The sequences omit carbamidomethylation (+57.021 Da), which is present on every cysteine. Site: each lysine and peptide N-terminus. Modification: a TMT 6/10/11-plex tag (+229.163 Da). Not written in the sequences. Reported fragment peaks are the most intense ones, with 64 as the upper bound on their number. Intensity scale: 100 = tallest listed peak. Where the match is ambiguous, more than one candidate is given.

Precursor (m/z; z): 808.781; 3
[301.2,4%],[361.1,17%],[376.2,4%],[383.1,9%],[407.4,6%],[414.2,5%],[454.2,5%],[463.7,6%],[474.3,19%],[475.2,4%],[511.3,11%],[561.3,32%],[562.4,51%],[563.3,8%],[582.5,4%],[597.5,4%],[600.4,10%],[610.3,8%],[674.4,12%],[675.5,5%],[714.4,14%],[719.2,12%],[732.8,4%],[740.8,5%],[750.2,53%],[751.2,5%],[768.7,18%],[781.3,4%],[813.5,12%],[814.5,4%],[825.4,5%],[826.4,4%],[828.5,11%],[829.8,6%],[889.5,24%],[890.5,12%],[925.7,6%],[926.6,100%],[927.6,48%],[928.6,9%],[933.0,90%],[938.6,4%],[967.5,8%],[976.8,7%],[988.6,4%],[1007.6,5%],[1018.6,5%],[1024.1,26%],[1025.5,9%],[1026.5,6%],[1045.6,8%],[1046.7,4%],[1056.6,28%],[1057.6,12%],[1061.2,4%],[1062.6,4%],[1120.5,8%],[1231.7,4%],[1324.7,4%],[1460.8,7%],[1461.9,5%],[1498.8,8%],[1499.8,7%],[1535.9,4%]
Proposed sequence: LGGEQVIPGLDAGVSQLSIGER, very strong
Modifications: only the fixed ones
Elemental formula: C102[13C]4H179N28[15N]O35
Calculated monoisotopic mass: 2423.3223 Da
Matched intensity: 62%
Protein's organism: Pelagomonas calceolata
Measured neutral mass: 2423.321 Da
Order not shown by the fragments: L1-Q5, P8-L10, D11-A12, S15-Q16, E21-R22
Interpreted peaks: b7 at 926.6 | b17^2 at 933.0 | y15^2 at 750.2 | b7+i at 927.6 | y5 at 561.3 | y8 at 889.5 | y4 at 474.3 | b14^2 at 768.7 | y3 at 361.1 | b5 at 714.4 | b13^2 at 719.2 | y6 at 674.4 | b6 at 813.5 | y8+i at 890.5 | y15 at 1498.8 | y10 at 1045.6 | y15+i at 1499.8 | y6+i at 675.5 | y9 at 988.6 | b6+i at 814.5 | y12 at 1231.7 | b14 at 1535.9 | y10+i at 1046.7 | y4+i at 475.2 | b20^2 at 1061.2 | b9-18 at 1062.6

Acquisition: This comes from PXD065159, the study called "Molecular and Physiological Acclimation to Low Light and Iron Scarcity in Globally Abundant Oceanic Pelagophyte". Species sampled: Pelagomonas calceolata. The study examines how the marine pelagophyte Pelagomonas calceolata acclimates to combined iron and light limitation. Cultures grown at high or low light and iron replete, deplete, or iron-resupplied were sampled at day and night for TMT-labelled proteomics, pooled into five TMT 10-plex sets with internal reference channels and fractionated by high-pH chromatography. Recorded for this sample: strain: CCMP1756; material: cells; medium: Aquil synthetic seawater; mixed conditions: iron replete, deplete and resupply at high and low light, day and night, plus pooled reference; fraction: 10. Digest: trypsin. Instrument: LTQ Orbitrap Velos (fragmentation by CID). Fragment masses are of low resolution, good to about 0.5 m/z.